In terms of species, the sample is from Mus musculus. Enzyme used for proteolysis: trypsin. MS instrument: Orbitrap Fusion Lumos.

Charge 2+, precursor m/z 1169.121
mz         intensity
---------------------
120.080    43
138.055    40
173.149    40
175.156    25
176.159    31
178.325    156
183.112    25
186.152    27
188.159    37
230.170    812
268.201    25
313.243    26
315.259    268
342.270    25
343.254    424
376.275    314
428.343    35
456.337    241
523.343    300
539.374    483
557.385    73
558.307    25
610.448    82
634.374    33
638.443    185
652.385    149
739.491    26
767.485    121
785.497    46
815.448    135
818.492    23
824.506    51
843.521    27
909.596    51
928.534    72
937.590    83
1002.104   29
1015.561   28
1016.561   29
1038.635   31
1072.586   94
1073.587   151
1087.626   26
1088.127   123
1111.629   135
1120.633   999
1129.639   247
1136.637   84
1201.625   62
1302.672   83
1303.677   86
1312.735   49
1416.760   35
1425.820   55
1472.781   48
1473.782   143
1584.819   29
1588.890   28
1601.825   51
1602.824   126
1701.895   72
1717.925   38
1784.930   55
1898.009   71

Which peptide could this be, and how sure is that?
[+229.1629]-ILT[+79.9663]VEGLTEGSLYEFK[+229.1629]
Assignment confidence: 99%
Other candidates: nothing close

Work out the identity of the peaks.
120.080 = imm. F; 230.170 = intact tag; 315.259 = a(1)+; 343.254 = b(1)+; 376.275 = y(1)+; 428.343 = a(2)+; 456.337 = b(2)+; 523.343 = y(2)+; 539.374 = b(3)-H3PO4+; 634.374 = y(3)-H2O+; 638.443 = b(4)-H3PO4+; 652.385 = y(3)+; 767.485 = b(5)-H3PO4+; 815.448 = y(4)+; 824.506 = b(6)-H3PO4+; 928.534 = y(5)+; 937.590 = b(7)-H3PO4+; 1015.561 = y(6)+; 1016.561 = y(6)+ iso1; 1038.635 = b(8)-H3PO4+; 1072.586 = y(7)+; 1201.625 = y(8)+; 1302.672 = y(9)+; 1303.677 = y(9)+ iso1; 1472.781 = y(11)+; 1601.825 = y(12)+

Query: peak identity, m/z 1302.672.
The peak at m/z 1302.672 is the ion y(9)+, which here means the last 9 residues (TEGSLYEFK), charge 1+.